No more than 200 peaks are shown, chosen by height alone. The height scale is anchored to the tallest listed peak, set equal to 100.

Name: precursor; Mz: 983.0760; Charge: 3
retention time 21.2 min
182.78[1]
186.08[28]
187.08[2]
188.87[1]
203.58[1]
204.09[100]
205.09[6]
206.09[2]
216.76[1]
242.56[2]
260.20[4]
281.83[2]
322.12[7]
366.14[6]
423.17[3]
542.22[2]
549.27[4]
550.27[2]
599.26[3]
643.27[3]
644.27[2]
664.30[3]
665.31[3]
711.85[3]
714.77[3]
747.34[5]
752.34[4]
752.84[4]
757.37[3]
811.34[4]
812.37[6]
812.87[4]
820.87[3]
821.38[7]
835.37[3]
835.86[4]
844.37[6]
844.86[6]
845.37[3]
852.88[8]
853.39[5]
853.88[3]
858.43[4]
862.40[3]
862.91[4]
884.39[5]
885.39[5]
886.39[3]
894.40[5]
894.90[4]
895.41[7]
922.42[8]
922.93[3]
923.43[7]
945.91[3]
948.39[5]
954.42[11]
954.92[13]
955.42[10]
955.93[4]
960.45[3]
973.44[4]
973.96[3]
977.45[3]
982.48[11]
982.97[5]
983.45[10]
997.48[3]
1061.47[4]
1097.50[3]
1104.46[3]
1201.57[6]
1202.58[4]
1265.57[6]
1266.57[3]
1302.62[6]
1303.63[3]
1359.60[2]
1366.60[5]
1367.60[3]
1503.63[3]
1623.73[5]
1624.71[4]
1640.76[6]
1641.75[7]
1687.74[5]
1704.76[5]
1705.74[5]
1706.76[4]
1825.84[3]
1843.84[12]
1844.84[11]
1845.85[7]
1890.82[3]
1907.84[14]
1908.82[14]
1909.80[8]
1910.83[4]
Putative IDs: {"SNHTGFLHM[Oxidation]DC[Carbamidomethyl]EIK plus an N-glycan near 1241 Da; its composition is open, taking the precursor as the M+1 isotope peak": "90%"}
Labelled peaks: ox HexNAc 204.09; ox HexNAc-H2O 186.08; Y1 1907.84; Y1^2 13C 954.92; Y1^2 954.42; Y1^2 13C2 955.42; Y0^2 852.88; b3-17 322.12; ox HexNAc 13C 205.09; y10-64 1201.57; y11-64 1302.62; y10 1265.57; ox HexHexNAc 366.14; y6-64 747.34; Y0^2 13C 853.39; y11 1366.60; y7-64 884.39; Y0 1704.76; y7-64 13C 885.39; y7 948.39; y8 1061.47; y6 811.34; y4 549.27; y12^2 752.34; y12^2 13C 752.84; y2 260.20; y10-64 13C 1202.58; Y1^2 13C3 955.93; y10 13C 1266.57; b4-17 423.17; y11-64 13C 1303.63; y5 664.30; b12-17^2 714.77; y8-64 997.48; y11 13C 1367.60; y7-64 13C2 886.39; b7 757.37; ox HexNAc-H2O 13C 187.08; y4 13C 550.27; ox HexNAc 13C2 206.09

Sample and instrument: Biological source: Homo sapiens. The study asks which proteins bind the ADAM17 cofactor iRhom2 when oncogenic KRAS signalling is active. HA-tagged iRhom2, or empty vector as a bait control, was pulled down with anti-HA beads from HEK293T cells co-expressing GFP or KRAS G12V, in three independent experiments. Sample details: material: cells (anti-HA immunoprecipitate); genotype: HA-iRhom2 wild type; treatment: GFP control; medium: DMEM high glucose with 10% FBS; extract: anti-HA pull-down, on-bead tryptic digest. Proteins were digested with trypsin. Mass spectrometer: Q Exactive. Fragmentation method: HCD.